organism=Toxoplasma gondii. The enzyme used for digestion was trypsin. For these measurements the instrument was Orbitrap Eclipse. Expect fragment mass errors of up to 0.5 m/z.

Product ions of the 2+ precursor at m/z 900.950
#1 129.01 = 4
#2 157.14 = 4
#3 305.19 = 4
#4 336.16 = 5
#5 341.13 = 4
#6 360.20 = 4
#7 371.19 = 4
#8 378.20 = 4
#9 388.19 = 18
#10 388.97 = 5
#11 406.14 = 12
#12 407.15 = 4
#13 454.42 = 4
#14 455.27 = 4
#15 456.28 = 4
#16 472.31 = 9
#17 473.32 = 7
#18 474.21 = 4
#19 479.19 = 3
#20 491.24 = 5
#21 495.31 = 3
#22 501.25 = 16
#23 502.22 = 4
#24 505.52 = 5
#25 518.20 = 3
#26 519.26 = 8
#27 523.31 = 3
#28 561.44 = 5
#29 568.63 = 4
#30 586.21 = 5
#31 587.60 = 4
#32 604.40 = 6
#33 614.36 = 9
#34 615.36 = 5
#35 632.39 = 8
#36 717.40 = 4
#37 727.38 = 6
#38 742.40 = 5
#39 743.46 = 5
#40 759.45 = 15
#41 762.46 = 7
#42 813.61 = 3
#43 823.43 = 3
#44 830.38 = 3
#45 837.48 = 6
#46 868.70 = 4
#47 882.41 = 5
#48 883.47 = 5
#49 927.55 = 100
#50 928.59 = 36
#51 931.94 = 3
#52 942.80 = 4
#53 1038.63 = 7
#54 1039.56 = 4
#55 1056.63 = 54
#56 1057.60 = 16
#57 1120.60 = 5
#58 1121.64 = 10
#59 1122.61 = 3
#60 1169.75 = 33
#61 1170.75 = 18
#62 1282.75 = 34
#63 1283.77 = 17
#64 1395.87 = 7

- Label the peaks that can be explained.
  {"927.55": "y(9)", "1056.63": "y(10)", "928.59": "y(9) isotope", "1282.75": "y(12)", "1169.75": "y(11)", "1170.75": "y(11) isotope", "388.19": "b(4)-H2O", "1283.77": "y(12) isotope", "501.25": "b(5)-H2O", "1057.60": "y(10) isotope", "759.45": "y(7)", "406.14": "b(4)", "1121.64": "b(11)-H2O", "614.36": "b(6)-H2O", "632.39": "b(6)", "519.26": "b(5)", "1395.87": "y(13)", "1038.63": "y(10)-H2O", "604.40": "a(6)", "727.38": "b(7)-H2O", "491.24": "a(5)", "561.44": "y(5)", "742.40": "y(7)-NH3", "157.14": "y(1)-H2O", "378.20": "a(4)", "407.15": "b(4) isotope", "717.40": "a(7)", "305.19": "b(3)", "1122.61": "b(11)-H2O isotope"}

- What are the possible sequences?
  - C[+57.0215]SGTILIEPAPTGTNNR, 0.99

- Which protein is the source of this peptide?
  Alveolin domain containing intermediate filament IMC15 (ALV5, A0A125YIK3), residues 51 to 67.